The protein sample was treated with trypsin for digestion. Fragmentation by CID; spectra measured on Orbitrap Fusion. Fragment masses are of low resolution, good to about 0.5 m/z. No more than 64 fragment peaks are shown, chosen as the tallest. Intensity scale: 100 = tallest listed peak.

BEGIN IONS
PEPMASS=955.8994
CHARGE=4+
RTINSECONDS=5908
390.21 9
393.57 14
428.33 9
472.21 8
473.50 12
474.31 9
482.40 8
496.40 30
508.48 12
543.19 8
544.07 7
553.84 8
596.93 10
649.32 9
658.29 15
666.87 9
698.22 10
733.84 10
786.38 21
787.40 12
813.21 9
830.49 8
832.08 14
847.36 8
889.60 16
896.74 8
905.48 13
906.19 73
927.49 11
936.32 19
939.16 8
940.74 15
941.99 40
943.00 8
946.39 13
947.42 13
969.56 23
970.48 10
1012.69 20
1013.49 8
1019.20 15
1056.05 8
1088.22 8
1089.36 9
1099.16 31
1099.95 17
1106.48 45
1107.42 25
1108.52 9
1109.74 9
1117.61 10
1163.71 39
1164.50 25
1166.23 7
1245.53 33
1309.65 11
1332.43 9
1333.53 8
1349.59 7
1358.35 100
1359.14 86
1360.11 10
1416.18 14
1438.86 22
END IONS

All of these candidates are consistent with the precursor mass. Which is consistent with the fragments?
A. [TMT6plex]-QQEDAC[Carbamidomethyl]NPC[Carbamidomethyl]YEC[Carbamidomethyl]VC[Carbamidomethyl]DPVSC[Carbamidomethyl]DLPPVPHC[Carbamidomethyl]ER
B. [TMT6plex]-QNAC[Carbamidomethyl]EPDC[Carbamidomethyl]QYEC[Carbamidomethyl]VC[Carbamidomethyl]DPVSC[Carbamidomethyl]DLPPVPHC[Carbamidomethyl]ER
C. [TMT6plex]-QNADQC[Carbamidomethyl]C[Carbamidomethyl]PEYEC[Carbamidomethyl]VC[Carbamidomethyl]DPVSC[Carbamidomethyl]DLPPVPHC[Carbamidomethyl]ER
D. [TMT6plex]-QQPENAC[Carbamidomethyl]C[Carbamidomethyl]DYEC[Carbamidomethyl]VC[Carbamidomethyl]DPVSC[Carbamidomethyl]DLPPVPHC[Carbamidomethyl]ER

Select C ([TMT6plex]-QNADQC[Carbamidomethyl]C[Carbamidomethyl]PEYEC[Carbamidomethyl]VC[Carbamidomethyl]DPVSC[Carbamidomethyl]DLPPVPHC[Carbamidomethyl]ER). Matches among the b and y ions: 11 for A, 14 for B, 22 for C and 11 for D.

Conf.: 99%
Ion assignments: {"698.22": "y5+", "496.40": "y8++", "733.84": "y12++", "832.08": "y14++", "889.60": "y15++", "969.56": "y16++", "1019.20": "y17++", "1099.16": "y18++", "1163.71": "y19++", "830.49": "y20+++", "1309.65": "y21++", "1358.35": "y22++", "906.19": "y22+++", "1012.69": "y24+++", "472.21": "b2+", "543.19": "b3+", "658.29": "b4+", "786.38": "b5+", "946.39": "b6+", "1106.48": "b7+", "1332.43": "b9+", "1089.36": "b7-NH3+", "787.40": "b5+ iso1", "1107.42": "b7+ iso1", "1333.53": "b9+ iso1"}